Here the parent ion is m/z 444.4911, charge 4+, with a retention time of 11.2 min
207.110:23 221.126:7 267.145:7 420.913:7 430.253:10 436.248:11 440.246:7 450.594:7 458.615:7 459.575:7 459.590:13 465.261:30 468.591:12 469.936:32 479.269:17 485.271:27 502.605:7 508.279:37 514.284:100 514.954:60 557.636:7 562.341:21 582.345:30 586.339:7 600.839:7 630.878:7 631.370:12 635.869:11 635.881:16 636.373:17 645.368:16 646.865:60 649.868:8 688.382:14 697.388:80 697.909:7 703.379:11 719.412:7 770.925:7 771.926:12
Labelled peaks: y4 2+ (207.110); y8 2+ (440.246); y12 3+ (465.261); y13 3+ (514.284); y10 2+ (582.345); y11 2+ (646.865); y12-H2O 2+ (688.382); y12 2+ (697.388); y13 2+ (770.925)
Candidate: SFFTEKRPVNRAVHS
Confidence in the match: 0.90
Mods: none | Elemental formula: C79H123N25O22 | Monoisotopic mass: 1773.9275 Da | Precursor error: +4.4 ppm | Intensity explained: 45% | Backbone bonds with an ion: 6 of 14 | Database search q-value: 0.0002 | From protein: Transmembrane emp24 domain-containing protein 3 (Tmed3, Q78IS1) | Location: 207-221 | Observed mass: 1773.935 Da | Residues whose order the peaks leave open: S1-F2, K6-R7, P8-R11, A12-S15

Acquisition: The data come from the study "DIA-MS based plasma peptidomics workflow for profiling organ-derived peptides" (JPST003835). Organism: Mus musculus. The sample: material: pancreas; extract: endogenous peptide extract. The peptides were not produced by a protease digestion step. For these measurements the instrument was timsTOF HT.